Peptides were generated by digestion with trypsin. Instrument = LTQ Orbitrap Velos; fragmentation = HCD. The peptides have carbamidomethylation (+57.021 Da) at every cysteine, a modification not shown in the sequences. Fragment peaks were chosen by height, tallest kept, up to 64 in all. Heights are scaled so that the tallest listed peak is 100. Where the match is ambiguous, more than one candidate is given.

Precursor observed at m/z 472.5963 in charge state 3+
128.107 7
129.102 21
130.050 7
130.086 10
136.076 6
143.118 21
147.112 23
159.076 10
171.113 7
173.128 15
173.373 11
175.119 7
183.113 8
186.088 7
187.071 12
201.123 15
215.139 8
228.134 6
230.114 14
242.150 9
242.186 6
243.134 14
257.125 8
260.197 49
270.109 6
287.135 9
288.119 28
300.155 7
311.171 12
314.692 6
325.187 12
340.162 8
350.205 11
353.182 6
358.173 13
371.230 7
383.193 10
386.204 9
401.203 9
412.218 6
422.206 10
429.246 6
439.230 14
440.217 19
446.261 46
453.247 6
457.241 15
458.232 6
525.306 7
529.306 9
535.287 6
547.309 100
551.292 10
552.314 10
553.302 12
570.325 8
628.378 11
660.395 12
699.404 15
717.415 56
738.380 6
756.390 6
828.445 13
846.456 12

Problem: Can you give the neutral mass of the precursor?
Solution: 1414.767 Da, where the mass equals 3 times (m/z − 1.00728).

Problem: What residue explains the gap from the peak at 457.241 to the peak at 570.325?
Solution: Difference 113.084, in line with leucine or isoleucine (L/I) (residue mass 113.084).

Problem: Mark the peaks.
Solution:
147.112	y1
260.197	y2
446.261	y4
547.309	y5
660.395	y6
717.415	y7
846.456	y8
201.123	b2
386.204	b4
457.241	b5
570.325	b6
756.390	b8
129.102	y1-H2O
130.086	y1-NH3
242.186	y2-H2O
371.230	y3-H2O
699.404	y7-H2O
350.205	y7-H2O++
828.445	y8-H2O
183.113	b2-H2O
311.171	b3-H2O
439.230	b5-H2O
440.217	b5-NH3
552.314	b6-H2O
553.302	b6-NH3
738.380	b8-H2O
173.128	a2
429.246	a5
143.118	int. GL-CO
159.076	int. TG
171.113	int. GL
186.088	int. QG
187.071	int. EG
215.139	int. LT
230.114	int. TQ
242.150	int. GAL
243.134	int. LE
257.125	int. QGA
270.109	int. TGE-H2O
287.135	int. TQG
288.119	int. TGE
300.155	int. LEG
358.173	int. TQGA
401.203	int. EGLT

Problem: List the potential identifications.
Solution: VTQGALEGLTGELK - confident, 99%

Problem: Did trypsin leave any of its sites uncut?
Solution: None.